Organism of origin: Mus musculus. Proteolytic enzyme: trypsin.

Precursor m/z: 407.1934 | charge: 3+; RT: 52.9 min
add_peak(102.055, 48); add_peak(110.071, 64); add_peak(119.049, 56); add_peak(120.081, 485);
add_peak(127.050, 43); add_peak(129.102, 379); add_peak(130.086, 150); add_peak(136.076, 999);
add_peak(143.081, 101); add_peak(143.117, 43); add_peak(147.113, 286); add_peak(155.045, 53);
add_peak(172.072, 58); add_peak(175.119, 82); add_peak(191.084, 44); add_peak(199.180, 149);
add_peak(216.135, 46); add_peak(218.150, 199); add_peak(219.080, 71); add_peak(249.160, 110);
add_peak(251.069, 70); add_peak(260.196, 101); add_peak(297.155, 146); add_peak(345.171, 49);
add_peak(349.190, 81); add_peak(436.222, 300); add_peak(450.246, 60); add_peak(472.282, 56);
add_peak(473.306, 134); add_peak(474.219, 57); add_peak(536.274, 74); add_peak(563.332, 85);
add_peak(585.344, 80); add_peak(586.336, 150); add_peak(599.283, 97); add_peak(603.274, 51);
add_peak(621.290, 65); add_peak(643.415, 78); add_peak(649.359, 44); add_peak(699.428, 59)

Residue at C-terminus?
K (lysine).

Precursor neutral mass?
In daltons, 1218.558, from (m/z − 1.00728) × 3.

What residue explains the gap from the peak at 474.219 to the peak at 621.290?
gap=147.071; residue=phenylalanine (F); residue mass=147.068

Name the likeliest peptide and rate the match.
SKEEFYSMAK - 0.99

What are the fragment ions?
147.113 (y1); 218.150 (y2); 349.190 (y3); 436.222 (y4); 599.283 (y5); 216.135 (b2); 474.219 (b4); 621.290 (b5); 129.102 (y1-18); 130.086 (y1-17); 603.274 (b5-18); 191.084 (SM-28 internal); 219.080 (SM internal); 102.055 (imm E); 120.081 (imm F); 136.076 (imm Y)

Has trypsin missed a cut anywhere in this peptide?
The count is 1, after K2.